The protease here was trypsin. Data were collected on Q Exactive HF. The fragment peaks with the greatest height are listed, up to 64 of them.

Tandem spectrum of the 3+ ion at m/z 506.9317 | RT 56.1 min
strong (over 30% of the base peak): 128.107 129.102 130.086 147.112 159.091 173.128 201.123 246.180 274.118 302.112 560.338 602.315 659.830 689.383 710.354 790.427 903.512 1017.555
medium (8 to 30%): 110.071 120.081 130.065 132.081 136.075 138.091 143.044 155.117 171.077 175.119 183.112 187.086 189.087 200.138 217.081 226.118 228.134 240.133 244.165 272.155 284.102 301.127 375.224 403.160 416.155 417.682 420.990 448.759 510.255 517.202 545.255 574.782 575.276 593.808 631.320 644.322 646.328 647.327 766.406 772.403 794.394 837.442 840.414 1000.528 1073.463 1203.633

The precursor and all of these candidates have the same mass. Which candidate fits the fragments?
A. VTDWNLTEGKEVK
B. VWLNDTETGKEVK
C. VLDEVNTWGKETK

A

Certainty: near certain, 99%
What each peak is: y1-H2O at 129.102, y1-NH3 at 130.086, y1 at 147.112, imm(W) at 159.091, a2 at 173.128, b2-H2O at 183.112, internal-TD-CO at 189.087, internal-NL-CO at 200.138, b2 at 201.123, internal-TD at 217.081, internal-NL at 228.134, y2 at 246.180, internal-DW-CO at 274.118, internal-WN at 301.127, internal-DW at 302.112, y3 at 375.224, internal-TDW at 403.160, internal-DWN at 416.155, internal-TDWN at 517.202, y5 at 560.338, y10-NH3^2 at 593.808, y10^2 at 602.315, y11^2 at 659.830, y6 at 689.383, y12^2 at 710.354, y7 at 790.427, y8 at 903.512, y9-NH3 at 1000.528, y9 at 1017.555, y10 at 1203.633